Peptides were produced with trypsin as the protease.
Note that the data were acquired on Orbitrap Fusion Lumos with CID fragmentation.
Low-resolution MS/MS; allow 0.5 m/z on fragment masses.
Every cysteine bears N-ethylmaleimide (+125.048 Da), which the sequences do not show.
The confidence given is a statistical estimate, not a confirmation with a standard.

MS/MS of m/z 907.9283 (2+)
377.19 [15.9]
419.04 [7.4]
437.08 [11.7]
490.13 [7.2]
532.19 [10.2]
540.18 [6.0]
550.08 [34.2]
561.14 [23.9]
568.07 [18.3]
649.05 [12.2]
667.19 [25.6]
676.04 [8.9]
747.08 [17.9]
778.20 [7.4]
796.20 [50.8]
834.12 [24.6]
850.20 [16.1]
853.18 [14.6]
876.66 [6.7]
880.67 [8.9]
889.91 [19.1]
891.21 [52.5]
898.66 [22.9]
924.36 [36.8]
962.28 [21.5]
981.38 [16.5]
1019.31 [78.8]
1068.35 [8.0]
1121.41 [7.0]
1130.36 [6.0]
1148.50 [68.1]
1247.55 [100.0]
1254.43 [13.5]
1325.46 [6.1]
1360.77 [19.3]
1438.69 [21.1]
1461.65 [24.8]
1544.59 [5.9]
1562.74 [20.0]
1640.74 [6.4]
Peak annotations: 1247.55 (y13), 1019.31 (y11), 1148.50 (y12), 891.21 (y9), 796.20 (b7), 924.36 (b9), 550.08 (b5-H2O), 667.19 (b6), 1461.65 (y15), 834.12 (y8), 561.14 (y5), 898.66 (parent-H2O++), 962.28 (y10), 1438.69 (b15), 1562.74 (y16), 1360.77 (y14), 568.07 (b5), 747.08 (y7), 981.38 (b10), 850.20 (y17++), 377.19 (y3), 853.18 (b8), 1254.43 (b13), 649.05 (b6-H2O), 437.08 (b4-H2O), 676.04 (y6), 1068.35 (b11), 778.20 (b7-H2O), 490.13 (y4), 1121.41 (b12-H2O), 1640.74 (b17), 1325.46 (b14), 540.18 (a5), 1130.36 (y12-H2O), 1544.59 (y16-H2O)
Match: DHTTIVEGAGSADAISDR 99%
Modifications: none
Chemical formula: C73H119N23O31
Calculated mass: 1813.8442 Da
Error: -1.2 ppm
Cleavages seen: 16 of 17
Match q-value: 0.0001
Observed mass: 1813.842 Da